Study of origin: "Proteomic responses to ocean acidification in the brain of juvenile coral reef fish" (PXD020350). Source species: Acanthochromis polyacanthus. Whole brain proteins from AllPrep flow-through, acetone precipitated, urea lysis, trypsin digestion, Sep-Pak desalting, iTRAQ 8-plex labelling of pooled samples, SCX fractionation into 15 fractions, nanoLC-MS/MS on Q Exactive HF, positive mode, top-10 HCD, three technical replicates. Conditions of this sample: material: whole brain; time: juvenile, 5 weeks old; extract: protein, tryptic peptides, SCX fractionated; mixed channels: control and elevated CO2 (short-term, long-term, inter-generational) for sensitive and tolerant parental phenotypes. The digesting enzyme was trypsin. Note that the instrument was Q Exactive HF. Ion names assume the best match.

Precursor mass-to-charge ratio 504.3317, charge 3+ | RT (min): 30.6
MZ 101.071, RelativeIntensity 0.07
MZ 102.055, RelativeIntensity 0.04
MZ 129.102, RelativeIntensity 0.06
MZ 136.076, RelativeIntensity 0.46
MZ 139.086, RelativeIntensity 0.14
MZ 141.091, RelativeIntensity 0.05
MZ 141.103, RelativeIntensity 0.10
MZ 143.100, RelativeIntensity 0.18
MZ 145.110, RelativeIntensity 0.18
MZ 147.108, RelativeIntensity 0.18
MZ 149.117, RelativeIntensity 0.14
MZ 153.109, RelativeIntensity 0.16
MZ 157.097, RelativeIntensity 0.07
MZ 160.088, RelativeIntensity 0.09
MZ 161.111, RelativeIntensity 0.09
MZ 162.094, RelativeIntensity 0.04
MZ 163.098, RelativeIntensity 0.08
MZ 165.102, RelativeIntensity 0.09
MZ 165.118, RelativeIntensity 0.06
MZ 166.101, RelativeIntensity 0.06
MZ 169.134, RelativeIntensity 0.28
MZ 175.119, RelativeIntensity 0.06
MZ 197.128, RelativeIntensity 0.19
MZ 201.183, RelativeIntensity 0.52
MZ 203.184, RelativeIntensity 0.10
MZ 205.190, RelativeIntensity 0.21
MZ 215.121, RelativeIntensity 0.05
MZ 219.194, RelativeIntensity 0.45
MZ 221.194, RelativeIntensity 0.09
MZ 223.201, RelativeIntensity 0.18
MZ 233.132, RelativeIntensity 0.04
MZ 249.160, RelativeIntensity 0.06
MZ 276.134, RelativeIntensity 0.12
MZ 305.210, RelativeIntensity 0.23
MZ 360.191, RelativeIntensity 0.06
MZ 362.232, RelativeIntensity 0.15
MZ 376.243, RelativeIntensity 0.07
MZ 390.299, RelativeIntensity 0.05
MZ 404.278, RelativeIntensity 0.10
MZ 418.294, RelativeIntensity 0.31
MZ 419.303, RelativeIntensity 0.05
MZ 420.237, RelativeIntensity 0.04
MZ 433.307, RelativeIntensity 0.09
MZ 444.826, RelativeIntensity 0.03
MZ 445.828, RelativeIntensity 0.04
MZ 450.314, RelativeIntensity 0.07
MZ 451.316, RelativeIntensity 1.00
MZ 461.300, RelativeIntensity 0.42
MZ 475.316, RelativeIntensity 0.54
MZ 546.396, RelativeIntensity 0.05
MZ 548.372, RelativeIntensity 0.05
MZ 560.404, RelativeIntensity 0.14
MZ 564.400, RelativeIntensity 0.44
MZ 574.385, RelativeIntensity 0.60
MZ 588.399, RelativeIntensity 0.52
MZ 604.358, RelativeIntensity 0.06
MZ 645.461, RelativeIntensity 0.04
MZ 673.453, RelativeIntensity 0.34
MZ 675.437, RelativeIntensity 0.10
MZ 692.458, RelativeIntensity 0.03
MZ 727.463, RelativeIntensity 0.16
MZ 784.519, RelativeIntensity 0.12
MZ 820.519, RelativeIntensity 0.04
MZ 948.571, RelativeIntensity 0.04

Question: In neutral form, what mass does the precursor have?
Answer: Evaluating 3 × (m/z − 1.00728) gives 1509.973 Da.

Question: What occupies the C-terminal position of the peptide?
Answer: K (lysine).

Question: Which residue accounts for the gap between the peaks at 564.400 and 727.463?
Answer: It works out to 163.063, which fits tyrosine (Y) (residue mass 163.063).

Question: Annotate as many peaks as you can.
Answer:
y1 451.316
y2 564.400
y3 727.463
b1 418.294
b2 475.316
b3 588.399
b5 784.519
y1-18 433.307
a1 390.299
a3 560.404
int(PVY) 360.191
Y immonium 136.076
cleaved tag 305.210

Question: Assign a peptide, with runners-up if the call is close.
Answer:
* (itraq8)-LGIPVYLK(itraq8) - near certain, 99%

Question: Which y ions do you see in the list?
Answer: y1, y2 and y3.

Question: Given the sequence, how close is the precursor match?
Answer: m/z (calc) = 504.3321; error = -0.8 ppm.

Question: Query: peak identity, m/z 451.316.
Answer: Peak m/z 451.316 -> y1: the last residue (K), charge 1+.

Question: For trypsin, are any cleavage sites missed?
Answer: No.